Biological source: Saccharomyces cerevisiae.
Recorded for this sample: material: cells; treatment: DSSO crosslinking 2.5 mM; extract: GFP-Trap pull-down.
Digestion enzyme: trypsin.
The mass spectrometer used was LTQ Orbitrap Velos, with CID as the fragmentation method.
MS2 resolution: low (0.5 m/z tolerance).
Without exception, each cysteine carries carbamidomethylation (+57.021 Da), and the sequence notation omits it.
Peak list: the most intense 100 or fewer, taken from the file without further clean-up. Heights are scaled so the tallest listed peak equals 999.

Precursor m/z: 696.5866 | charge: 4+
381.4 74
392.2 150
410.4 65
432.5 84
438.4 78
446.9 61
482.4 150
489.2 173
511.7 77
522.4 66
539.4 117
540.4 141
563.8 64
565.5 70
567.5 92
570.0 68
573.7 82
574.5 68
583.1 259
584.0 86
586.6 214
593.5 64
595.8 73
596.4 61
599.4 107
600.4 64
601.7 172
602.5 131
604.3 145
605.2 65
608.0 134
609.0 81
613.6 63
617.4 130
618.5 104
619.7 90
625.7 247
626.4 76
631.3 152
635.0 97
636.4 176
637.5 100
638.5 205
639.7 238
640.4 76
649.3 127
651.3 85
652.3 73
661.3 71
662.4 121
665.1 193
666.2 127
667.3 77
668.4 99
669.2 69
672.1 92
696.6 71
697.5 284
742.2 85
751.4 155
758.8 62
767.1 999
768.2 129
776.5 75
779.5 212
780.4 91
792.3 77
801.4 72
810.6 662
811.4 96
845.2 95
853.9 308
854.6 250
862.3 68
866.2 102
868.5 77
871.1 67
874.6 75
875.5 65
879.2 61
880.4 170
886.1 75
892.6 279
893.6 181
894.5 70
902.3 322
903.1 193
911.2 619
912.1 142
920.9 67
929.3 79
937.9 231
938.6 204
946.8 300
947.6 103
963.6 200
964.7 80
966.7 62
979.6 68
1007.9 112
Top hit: VIHINDSLANSSFGYSDNHISTTKY (more likely than not, 80%)
Observed mass: 2782.317 Da
Annotation: y(13)²⁺ = 767.1 | y(14)²⁺ = 810.6 | y(16)²⁺ or b(17)²⁺ = 911.2 | b(17)-H2O²⁺ or y(16)-H2O²⁺ = 902.3 | y(15)²⁺ or b(16)²⁺ = 853.9 | y(17)²⁺ = 946.8 | b(8) = 892.6 | b(7) = 779.5 | y(8) or b(9) = 963.6 | b(8) M+1 = 893.6 | b(9)²⁺ or y(8)²⁺ = 482.4 | y(5) = 599.4 | b(7) M+1 = 780.4 | b(8)-H2O = 874.6